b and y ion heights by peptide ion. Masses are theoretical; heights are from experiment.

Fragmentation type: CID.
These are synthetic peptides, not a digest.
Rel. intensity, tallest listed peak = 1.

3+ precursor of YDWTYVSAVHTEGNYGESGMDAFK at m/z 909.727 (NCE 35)
(365.218, 0.03) <y3+>|(465.177, 0.05) <b3+>
(480.245, 0.02) <y4+>|(566.225, 0.09) <b4+>
(609.758, 0.03) <y11++>|(611.286, 0.03) <y5+>
(638.269, 0.02) <y12++>|(662.304, 0.01) <b11++>
(668.307, 0.10) <y6+>|(702.790, 0.04) <y13++>
(726.825, 0.04) <b12++>|(729.288, 0.13) <b5+>
(753.314, 0.03) <y14++>|(755.339, 0.19) <y7+>
(812.357, 0.11) <b14++>|(821.844, 0.32) <y15++>
(828.356, 0.20) <b6+>|(871.378, 0.27) <y16++>
(884.382, 0.13) <y8+>|(893.889, 0.32) <b15++>
(915.388, 0.01) <b7+>|(941.403, 0.38) <y9+>
(950.413, 0.83) <y18++>|(986.425, 0.04) <b8+>
(986.921, 0.11) <b17++>|(999.947, 1.00) <y19++>
(1030.437, 0.06) <b18++>|(1058.948, 0.03) <b19++>
(1081.478, 0.66) <y20++>|(1085.494, 0.07) <b9+>
(1104.467, 0.09) <y10+>|(1124.468, 0.04) <b20++>
(1132.002, 0.65) <y21++>|(1181.981, 0.04) <b21++>
(1217.500, 0.06) <b22++>|(1218.510, 0.05) <y11+>
(1222.553, 0.02) <b10+>|(1225.042, 0.55) <y22++>
(1275.531, 0.09) <y12+>|(1282.555, 0.07) <y23++>
(1291.034, 0.14) <b23++>|(1323.600, 0.01) <b11+>
(1404.574, 0.01) <y13+>|(1452.643, 0.03) <b12+>
(1505.621, 0.02) <y14+>|(1509.664, 0.03) <b13+>
(1623.707, 0.02) <b14+>

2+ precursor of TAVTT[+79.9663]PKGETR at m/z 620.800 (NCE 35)
(175.119, 0.02) <y1+>|(272.160, 0.06) <b3+>
(276.167, 0.65) <y2+>|(295.666, 0.02) <y5++>
(344.193, 0.05) <y6++>|(373.208, 0.03) <b4+>
(405.209, 0.02) <y3+>|(418.699, 0.06) <b8++>
(434.700, 0.03) <y7++>|(462.231, 0.10) <y4+>
(483.221, 0.04) <b9++>|(485.224, 0.28) <y8++>
(534.758, 0.67) <y9++>|(554.222, 0.15) <b5+>
(570.276, 0.07) <y10++>|(590.326, 0.14) <y5+>
(687.378, 1.00) <y6+>|(779.370, 0.02) <b7+>
(836.391, 0.03) <b8+>|(868.392, 0.05) <y7+>
(965.434, 0.54) <b9+>|(969.440, 0.08) <y8+>
(1066.482, 0.07) <b10+>|(1068.509, 0.02) <y9+>

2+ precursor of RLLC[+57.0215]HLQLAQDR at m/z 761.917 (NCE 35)
(290.146, 0.02) <y2+>|(383.277, 0.07) <b3+>
(397.229, 0.04) <b6++>|(418.204, 0.04) <y3+>
(461.258, 0.20) <b7++>|(489.242, 0.07) <y4+>
(490.767, 0.04) <y8++>|(517.800, 0.16) <b8++>
(543.307, 0.07) <b4+>|(553.319, 0.09) <b9++>
(570.783, 0.04) <y9++>|(602.326, 0.09) <y5+>
(617.348, 0.09) <b10++>|(627.325, 0.04) <y10++>
(674.861, 0.20) <b11++>|(680.366, 0.18) <b5+>
(683.867, 0.07) <y11++>|(730.384, 0.22) <y6+>
(793.450, 0.13) <b6+>|(843.468, 0.11) <y7+>
(921.509, 0.18) <b7+>|(980.527, 0.16) <y8+>
(1034.593, 0.18) <b8+>|(1105.630, 0.16) <b9+>
(1140.558, 0.07) <y9+>|(1233.688, 0.07) <b10+>
(1253.642, 0.11) <y10+>|(1348.715, 1.00) <b11+>
(1366.726, 0.20) <y11+>

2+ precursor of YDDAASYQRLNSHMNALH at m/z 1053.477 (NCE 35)
(454.241, 0.02) <y4+>|(585.281, 0.04) <y5+>
(722.340, 0.06) <y6+>|(761.339, 0.04) <b13++>
(786.294, 0.04) <b7+>|(809.372, 0.05) <y7+>
(821.399, 0.02) <y14++>|(826.860, 0.08) <b14++>
(856.918, 0.30) <y15++>|(883.881, 0.23) <b15++>
(914.353, 0.36) <b8+>|(919.400, 0.70) <b16++>
(923.415, 0.03) <y8+>|(975.942, 1.00) <b17++>
(1036.499, 0.06) <y9+>|(1070.454, 0.03) <b9+>
(1183.538, 0.04) <b10+>|(1192.600, 0.03) <y10+>
(1297.581, 0.09) <b11+>|(1320.659, 0.02) <y11+>
(1384.613, 0.06) <b12+>|(1483.722, 0.01) <y12+>
(1521.672, 0.08) <b13+>|(1570.754, 0.01) <y13+>
(1652.712, 0.06) <b14+>|(1766.755, 0.03) <b15+>
(1837.792, 0.03) <b16+>|(1950.876, 0.06) <b17+>

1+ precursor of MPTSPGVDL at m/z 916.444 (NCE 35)
(330.148, 0.02) <b3+>|(403.219, 0.03) <y4+>
(417.180, 0.03) <b4+>|(500.271, 1.00) <y5+>
(514.233, 0.02) <b5+>|(571.254, 0.02) <b6+>
(587.304, 0.26) <y6+>|(670.323, 0.33) <b7+>
(688.351, 0.03) <y7+>|(785.404, 0.60) <y8+>

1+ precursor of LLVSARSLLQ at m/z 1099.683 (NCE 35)
(413.276, 0.02) <b4+>|(484.313, 0.04) <b5+>
(616.378, 0.02) <y5+>|(640.414, 0.18) <b6+>
(687.415, 0.09) <y6+>|(727.446, 0.08) <b7+>
(774.447, 0.03) <y7+>|(840.530, 0.16) <b8+>
(873.515, 0.03) <y8+>|(953.614, 1.00) <b9+>
(986.599, 0.01) <y9+>

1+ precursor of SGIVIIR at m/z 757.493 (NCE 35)
(258.145, 0.48) <b3+>|(288.203, 0.04) <y2+>
(357.213, 1.00) <b4+>|(401.287, 0.10) <y3+>
(470.297, 0.95) <b5+>|(500.355, 0.11) <y4+>
(583.381, 0.22) <b6+>|(613.440, 0.06) <y5+>
(670.461, 0.04) <y6+>

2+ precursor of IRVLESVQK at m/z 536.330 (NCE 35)
(241.676, 0.02) <b4++>|(270.192, 0.07) <b2+>
(275.171, 0.16) <y2+>|(349.713, 0.03) <b6++>
(352.203, 0.03) <y6++>|(369.261, 0.04) <b3+>
(374.240, 0.06) <y3+>|(399.248, 0.04) <b7++>
(461.272, 0.53) <y4+>|(463.277, 0.04) <b8++>
(479.788, 0.07) <y8++>|(482.345, 0.16) <b4+>
(590.314, 0.06) <y5+>|(611.388, 0.71) <b5+>
(698.420, 0.35) <b6+>|(703.398, 0.05) <y6+>
(797.488, 1.00) <b7+>|(802.467, 0.19) <y7+>
(925.547, 0.88) <b8+>

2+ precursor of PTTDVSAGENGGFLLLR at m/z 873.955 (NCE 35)
(288.203, 0.06) <y2+>|(300.155, 0.01) <b3+>
(401.287, 0.14) <y3+>|(415.182, 0.30) <b4+>
(514.251, 0.31) <b5+>|(538.298, 0.02) <y10++>
(573.817, 0.01) <y11++>|(601.283, 0.09) <b6+>
(661.440, 0.09) <y5+>|(666.867, 0.02) <y13++>
(672.320, 0.11) <b7+>|(718.461, 0.09) <y6+>
(724.381, 0.02) <y14++>|(729.341, 0.05) <b8+>
(774.904, 0.04) <y15++>|(775.482, 0.23) <y7+>
(825.428, 0.03) <y16++>|(858.384, 0.14) <b9+>
(889.525, 0.30) <y8+>|(972.427, 0.06) <b10+>
(1018.568, 0.16) <y9+>|(1029.448, 0.02) <b11+>
(1075.589, 0.83) <y10+>|(1086.470, 0.02) <b12+>
(1146.627, 0.43) <y11+>|(1233.538, 1.00) <b13+>
(1332.727, 0.15) <y13+>|(1346.622, 0.05) <b14+>
(1447.754, 0.06) <y14+>|(1459.706, 0.05) <b15+>
(1548.802, 0.05) <y15+>|(1572.790, 0.06) <b16+>

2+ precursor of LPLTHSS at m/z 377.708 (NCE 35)
(193.082, 0.04) <y2+>|(211.144, 0.12) <b2+>
(272.640, 0.04) <y5++>|(321.166, 1.00) <y6++>
(324.228, 0.03) <b3+>|(325.187, 0.12) <b6++>
(330.141, 0.02) <y3+>|(431.188, 0.05) <y4+>
(544.273, 0.32) <y5+>|(562.335, 0.06) <b5+>
(641.325, 0.25) <y6+>

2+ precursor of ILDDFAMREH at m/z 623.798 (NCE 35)
(227.175, 0.16) <b2+>|(285.119, 0.07) <y2+>
(322.153, 0.02) <y5++>|(342.202, 0.13) <b3+>
(395.687, 0.13) <y6++>|(441.220, 0.37) <y3+>
(453.200, 0.31) <y7++>|(457.229, 0.27) <b4+>
(481.742, 0.10) <b8++>|(510.714, 1.00) <y8++>
(546.263, 0.10) <b9++>|(567.256, 0.96) <y9++>
(572.261, 0.72) <y4+>|(604.298, 0.26) <b5+>
(643.298, 0.70) <y5+>|(675.335, 0.12) <b6+>
(790.366, 0.65) <y6+>|(806.375, 0.16) <b7+>
(905.393, 0.37) <y7+>|(962.476, 0.25) <b8+>
(1020.420, 0.91) <y8+>|(1091.519, 0.71) <b9+>
(1133.504, 0.07) <y9+>